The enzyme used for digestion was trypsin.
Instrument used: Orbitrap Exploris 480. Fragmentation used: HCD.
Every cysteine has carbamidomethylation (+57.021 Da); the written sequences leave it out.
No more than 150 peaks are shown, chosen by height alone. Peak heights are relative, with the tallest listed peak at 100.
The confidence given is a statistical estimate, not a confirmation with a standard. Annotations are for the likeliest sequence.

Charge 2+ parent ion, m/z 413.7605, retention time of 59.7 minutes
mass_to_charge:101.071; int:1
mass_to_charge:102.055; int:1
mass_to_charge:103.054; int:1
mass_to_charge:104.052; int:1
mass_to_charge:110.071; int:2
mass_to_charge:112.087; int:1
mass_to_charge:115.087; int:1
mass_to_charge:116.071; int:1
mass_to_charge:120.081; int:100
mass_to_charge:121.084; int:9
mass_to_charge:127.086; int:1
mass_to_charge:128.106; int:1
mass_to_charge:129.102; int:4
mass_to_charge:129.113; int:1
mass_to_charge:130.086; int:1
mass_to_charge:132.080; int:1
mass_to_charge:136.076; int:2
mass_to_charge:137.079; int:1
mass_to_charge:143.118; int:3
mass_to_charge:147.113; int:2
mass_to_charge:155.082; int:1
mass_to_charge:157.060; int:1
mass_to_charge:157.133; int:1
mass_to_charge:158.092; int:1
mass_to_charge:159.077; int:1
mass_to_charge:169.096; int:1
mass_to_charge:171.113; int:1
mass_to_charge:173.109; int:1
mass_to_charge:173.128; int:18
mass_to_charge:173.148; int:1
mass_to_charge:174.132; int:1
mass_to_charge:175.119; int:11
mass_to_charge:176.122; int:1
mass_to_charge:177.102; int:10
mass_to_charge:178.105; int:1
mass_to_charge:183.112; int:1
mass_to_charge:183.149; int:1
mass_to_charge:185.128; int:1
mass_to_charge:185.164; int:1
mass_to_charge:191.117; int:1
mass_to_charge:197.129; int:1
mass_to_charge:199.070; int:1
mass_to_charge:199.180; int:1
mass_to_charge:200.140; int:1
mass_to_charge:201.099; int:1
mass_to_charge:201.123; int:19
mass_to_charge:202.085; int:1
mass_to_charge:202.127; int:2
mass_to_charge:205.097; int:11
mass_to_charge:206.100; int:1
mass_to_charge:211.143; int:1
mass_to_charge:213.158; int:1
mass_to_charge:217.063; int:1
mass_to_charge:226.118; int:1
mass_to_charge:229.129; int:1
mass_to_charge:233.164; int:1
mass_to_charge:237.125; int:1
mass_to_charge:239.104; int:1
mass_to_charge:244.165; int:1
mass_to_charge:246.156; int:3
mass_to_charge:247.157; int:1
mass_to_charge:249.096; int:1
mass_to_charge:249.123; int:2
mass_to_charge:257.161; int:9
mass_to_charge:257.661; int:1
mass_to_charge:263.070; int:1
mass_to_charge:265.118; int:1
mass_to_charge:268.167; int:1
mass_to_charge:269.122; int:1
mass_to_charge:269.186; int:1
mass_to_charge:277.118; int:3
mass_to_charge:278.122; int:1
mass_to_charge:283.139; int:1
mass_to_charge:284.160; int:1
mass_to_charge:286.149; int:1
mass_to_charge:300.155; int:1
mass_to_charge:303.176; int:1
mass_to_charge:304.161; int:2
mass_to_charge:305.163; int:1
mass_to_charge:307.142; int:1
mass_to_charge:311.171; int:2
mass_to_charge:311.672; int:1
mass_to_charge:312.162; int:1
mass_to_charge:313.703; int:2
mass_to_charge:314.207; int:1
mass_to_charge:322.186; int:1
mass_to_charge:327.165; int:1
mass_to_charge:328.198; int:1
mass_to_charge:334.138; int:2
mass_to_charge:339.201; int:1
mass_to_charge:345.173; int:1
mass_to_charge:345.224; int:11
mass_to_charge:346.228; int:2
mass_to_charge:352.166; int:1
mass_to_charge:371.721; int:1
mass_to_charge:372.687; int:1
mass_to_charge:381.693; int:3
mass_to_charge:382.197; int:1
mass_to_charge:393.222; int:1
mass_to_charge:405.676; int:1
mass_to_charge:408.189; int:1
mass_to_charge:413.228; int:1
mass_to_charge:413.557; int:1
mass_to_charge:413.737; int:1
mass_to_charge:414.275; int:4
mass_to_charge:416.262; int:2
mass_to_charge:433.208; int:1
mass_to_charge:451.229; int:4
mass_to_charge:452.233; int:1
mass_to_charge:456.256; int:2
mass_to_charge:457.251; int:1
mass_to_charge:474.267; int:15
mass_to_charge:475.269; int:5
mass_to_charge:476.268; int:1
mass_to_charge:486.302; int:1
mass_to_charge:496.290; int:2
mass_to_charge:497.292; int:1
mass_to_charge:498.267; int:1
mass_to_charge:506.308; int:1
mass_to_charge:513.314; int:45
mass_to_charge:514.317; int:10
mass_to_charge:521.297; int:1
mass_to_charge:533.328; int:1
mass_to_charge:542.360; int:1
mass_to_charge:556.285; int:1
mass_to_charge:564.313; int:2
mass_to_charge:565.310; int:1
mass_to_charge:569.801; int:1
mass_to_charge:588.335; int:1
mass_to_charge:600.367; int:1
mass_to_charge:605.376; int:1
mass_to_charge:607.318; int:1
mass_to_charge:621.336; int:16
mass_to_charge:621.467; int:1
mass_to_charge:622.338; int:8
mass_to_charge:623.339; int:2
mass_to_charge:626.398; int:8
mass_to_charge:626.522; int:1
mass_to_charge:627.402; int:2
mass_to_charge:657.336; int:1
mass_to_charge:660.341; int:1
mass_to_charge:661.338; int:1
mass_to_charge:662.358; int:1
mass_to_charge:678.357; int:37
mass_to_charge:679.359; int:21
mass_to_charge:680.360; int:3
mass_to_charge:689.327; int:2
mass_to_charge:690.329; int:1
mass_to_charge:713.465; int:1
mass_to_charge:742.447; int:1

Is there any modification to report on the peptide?
No reportable modification.

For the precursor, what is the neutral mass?
The expression (m/z − 1.00728) × 2 evaluates to 825.506 Da.

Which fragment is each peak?
175.119 [y1 +R], 303.176 [y2 +Q], 416.262 [y3 +L], 513.314 [y4 +P], 257.161 [y4++], 626.398 [y5 +I], 313.703 [y5++], 201.123 [b2 +SL], 158.092 [y1-NH3], 286.149 [y2-NH3], 496.290 [y4-NH3], 183.112 [b2-H2O], 173.128 [a2], 339.201 [PLQ internal], 101.071 [Imm-Q], 112.087 [Imm-R-NH3], 129.113 [Imm-R], 174.132 [a2 isotope], 176.122 [y1 isotope], 202.127 [b2 isotope], 257.661 [y4++ isotope], 314.207 [y5++ isotope], 497.292 [y4-NH3 isotope], 514.317 [y4 isotope], 627.402 [y5 isotope]

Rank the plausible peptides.
  SLIPLQR, probability 98%
Apparently also in the isolation window: FGFEVAR, charge 2, m/z 413.22; its peaks: 205.097 [b2], 246.156 [y2], 345.224 [y3], 352.166 [b3], 474.267 [y4], 621.336 [y5], 678.357 [y6]